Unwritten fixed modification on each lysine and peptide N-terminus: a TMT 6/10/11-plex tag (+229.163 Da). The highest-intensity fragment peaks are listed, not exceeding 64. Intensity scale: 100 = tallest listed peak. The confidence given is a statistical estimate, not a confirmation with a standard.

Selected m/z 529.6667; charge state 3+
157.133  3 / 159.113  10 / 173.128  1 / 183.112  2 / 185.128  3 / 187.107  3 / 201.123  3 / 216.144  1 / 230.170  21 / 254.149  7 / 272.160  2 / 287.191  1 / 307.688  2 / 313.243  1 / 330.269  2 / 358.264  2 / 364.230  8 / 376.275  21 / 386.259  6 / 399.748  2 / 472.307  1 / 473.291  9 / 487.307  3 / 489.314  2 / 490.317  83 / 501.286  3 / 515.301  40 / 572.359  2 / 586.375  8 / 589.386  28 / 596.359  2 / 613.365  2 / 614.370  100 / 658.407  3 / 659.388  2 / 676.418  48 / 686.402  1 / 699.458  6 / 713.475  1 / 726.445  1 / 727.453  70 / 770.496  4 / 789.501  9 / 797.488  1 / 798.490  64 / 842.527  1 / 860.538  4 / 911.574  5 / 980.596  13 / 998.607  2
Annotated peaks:
  157.13 LA-CO internal
  159.11 SV-CO internal
  173.13 LS-CO internal
  183.11 LS-H2O internal
  185.13 LA internal
  187.11 SV internal
  201.12 LS internal
  230.17 cleaved tag
  254.15 ALS-H2O internal
  272.16 ALS internal
  287.19 b_1
  358.26 a_2
  376.28 y_1
  386.26 b_2
  472.31 y_2-H2O
  473.29 y_2-NH3
  490.32 y_2
  515.30 b_3
  572.36 y_3-NH3
  586.38 a_4
  589.39 y_3
  596.36 b_4-H2O
  614.37 b_4
  658.41 y_4-H2O
  659.39 y_4-NH3
  676.42 y_4
  699.46 a_5
  727.45 b_5
  770.50 a_6
  789.50 y_5
  798.49 b_6
  842.53 y_6-H2O
  860.54 y_6
  911.57 b_7
  980.60 b_8-H2O
  998.61 b_8
Call: GVEVLALSVNK
Conf.: near certain, 99%
Competing matches: none close
Mods: only the fixed ones
Theoretical neutral mass: 1585.9809 Da
Matched intensity: 95%
Bonds covered: 10 of 10
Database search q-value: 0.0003
Observed mass: 1585.978 Da

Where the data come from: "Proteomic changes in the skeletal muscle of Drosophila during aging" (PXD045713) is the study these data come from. The sample comes from Drosophila melanogaster. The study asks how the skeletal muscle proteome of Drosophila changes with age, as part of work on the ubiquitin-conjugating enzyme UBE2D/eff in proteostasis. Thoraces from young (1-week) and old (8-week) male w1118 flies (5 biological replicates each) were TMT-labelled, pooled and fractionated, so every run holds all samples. Experimental condition: run type: fraction series; strain: w1118; material: thorax (skeletal muscle), male; mixed conditions: age 1 week and 8 weeks; fraction: 3. Protease used: trypsin. Spectra were acquired by HCD fragmentation; the instrument was Orbitrap Fusion.